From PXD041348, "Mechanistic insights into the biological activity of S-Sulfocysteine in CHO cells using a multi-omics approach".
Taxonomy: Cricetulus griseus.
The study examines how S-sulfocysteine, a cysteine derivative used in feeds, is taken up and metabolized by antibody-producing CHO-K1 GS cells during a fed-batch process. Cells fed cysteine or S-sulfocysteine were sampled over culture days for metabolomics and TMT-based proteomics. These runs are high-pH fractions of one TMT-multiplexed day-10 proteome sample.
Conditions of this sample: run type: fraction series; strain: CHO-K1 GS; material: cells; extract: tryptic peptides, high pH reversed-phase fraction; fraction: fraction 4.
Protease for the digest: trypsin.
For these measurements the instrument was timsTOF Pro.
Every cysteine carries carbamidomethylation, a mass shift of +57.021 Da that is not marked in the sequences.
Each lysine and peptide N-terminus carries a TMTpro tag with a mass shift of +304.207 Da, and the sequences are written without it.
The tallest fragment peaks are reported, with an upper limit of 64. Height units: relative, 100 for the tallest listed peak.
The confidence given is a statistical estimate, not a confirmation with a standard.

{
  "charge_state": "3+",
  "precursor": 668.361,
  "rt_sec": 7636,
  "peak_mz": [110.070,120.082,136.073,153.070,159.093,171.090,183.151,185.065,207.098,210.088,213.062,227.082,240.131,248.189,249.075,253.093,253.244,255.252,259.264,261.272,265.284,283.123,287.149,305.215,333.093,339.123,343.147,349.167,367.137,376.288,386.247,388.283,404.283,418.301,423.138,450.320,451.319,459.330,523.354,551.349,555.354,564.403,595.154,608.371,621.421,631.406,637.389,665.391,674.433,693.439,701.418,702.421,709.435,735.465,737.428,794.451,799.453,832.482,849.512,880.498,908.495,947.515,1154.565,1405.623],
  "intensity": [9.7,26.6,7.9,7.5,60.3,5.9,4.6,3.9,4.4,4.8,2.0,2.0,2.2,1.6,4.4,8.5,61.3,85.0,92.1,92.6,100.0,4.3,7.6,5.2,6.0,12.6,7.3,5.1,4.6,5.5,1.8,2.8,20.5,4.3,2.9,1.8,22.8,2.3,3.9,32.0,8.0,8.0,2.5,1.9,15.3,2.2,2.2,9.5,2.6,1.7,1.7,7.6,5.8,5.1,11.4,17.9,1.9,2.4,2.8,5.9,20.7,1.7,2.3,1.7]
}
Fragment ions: y1 +K at 451.319; y2 +L at 564.403; y3 +G at 621.421; y4 +N at 735.465; y5 +N at 849.512; b1 +V at 404.283; b2 +F at 551.349; b3 +W at 737.428; b4 +G at 794.451; b5 +N at 908.495; b7 +MD at 1154.565; y5-NH3 at 832.482; y6-NH3 at 947.515; a1 at 376.288; a2 at 523.354; a3 at 709.435; a5 at 880.498; imm F at 120.082; imm W at 159.093; intact tag at 305.215
Assignment: VFWGNMDNNGLK
Probability: 0.99
Source protein: Lactadherin isoform X5 (Mfge8, A0A9J7JJT4); Protein positions: 286-297; Species: Cricetulus griseus; Neutral mass: 2002.061 Da; Order taken from the database: M6-D7